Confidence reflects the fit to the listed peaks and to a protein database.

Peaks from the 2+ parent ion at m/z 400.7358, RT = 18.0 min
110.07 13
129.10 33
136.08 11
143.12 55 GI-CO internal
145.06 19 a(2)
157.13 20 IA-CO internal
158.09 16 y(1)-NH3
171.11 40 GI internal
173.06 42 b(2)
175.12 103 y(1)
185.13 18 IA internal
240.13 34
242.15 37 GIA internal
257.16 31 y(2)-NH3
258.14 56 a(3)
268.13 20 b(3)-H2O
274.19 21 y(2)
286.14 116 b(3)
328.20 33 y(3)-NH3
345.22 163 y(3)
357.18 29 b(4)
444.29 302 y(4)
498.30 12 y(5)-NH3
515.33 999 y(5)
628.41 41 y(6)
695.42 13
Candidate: DGIAVAVR
Confidence in the match: secure, 99%
PTMs: none
Elemental formula: C34H61N11O11
Precursor error: +2.3 ppm
Explained intensity: 95%
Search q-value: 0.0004
Measured neutral mass: 799.457 Da

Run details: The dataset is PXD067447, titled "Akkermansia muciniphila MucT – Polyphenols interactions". Taxon: Akkermansia muciniphila ATCC BAA-835. Conditions of this sample: strain: MucT (ATCC BAA-835); material: cells; medium: basal medium; treatment: vehicle control; time: 12 h. Digestion enzyme: trypsin. Mass spectrometer Orbitrap Exploris 480, fragmentation HCD.